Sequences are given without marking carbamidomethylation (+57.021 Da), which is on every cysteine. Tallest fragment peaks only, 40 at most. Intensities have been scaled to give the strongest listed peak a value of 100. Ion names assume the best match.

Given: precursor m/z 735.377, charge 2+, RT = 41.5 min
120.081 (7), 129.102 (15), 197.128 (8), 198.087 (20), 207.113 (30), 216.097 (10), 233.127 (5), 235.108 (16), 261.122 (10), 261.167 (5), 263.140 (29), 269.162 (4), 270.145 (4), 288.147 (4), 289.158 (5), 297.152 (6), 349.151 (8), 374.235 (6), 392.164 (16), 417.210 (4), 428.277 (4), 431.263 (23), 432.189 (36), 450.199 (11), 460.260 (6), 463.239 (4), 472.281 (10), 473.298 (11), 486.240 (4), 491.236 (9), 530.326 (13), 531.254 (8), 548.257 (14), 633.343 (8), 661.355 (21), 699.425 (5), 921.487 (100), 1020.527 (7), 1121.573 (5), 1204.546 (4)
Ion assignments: 921.487 = y8 | 432.189 = b4-H2O | 207.113 = a2 | 431.263 = y4 | 198.087 = internal NT-H2O | 392.164 = internal PYM | 235.108 = b2 | 129.102 = y1-H2O | 548.257 = internal PYMVG | 530.326 = y5 | 450.199 = b4 | 216.097 = internal NT | 261.122 = internal PY | 491.236 = internal VPYM | 349.151 = b3 | 531.254 = b5-H2O | 197.128 = internal VP | 120.081 = imm F | 233.127 = internal PY-CO
Potential peptides:
- SFNTVPYMVGINK	99%
Formula: C67H104N16O19S; Theoretical neutral mass: 1468.7384 Da; Species: Mus musculus; Precursor neutral mass: 1468.739 Da; Order not fixed by the main ion series: S1-F2, P6-M8, G10-K13

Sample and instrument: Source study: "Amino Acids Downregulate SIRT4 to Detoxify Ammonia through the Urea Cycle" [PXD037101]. Taxon: Mus musculus. Sample conditions: material: liver; extract: carbamyl-lysine peptide immunoenrichment. Proteins were subjected to digestion with trypsin. Fragment spectra were generated by HCD and measured on Orbitrap Fusion Lumos.